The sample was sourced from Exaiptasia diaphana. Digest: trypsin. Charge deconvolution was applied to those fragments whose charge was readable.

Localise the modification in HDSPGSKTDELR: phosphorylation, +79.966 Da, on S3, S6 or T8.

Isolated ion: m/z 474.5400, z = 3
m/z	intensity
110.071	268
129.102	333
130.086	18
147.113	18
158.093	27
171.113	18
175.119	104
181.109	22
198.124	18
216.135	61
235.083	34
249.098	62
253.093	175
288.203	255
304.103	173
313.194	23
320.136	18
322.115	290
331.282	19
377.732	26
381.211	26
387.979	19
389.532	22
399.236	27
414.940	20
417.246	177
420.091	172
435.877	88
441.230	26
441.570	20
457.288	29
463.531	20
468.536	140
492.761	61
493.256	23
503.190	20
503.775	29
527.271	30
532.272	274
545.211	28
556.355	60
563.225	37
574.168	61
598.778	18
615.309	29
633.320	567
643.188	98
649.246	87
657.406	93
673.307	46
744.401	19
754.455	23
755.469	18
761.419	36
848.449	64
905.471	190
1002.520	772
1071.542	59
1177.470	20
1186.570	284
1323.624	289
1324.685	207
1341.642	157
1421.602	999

The site of modification is S3; the peptide is HDS(+79.97)PGSKTDELR. A modification at S3 accounts for b3 at 420.091, y8 at 905.471 and y9 at 1002.520, whereas one at S6 does not. S3, not T8, is consistent with y5 at 633.320, y8 at 905.471 and y9 at 1002.520.

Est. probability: 99%
Explained peaks:
1421.602 → precursor
1002.520 → y9
633.320 → y5
322.115 → b3-H3PO4
1186.570 → y11-H3PO4
532.272 → y4
110.071 → H immonium
288.203 → y2
905.471 → y8
417.246 → y3
253.093 → b2
420.091 → b3
468.536 → precursor-H2O(3+)
175.119 → y1
643.188 → b6-H2O
848.449 → y7
492.761 → y9-H2O(2+)
574.168 → b5
216.135 → SK internal
1071.542 → y10-H3PO4
563.225 → b6-H3PO4
761.419 → y6
235.083 → b2-H2O
615.309 → y5-H2O
399.236 → y3-H2O
158.093 → y1-NH3
381.211 → y6(2+)
493.256 → y9-NH3(2+)
503.190 → b9(2+)
198.124 → SK-H2O internal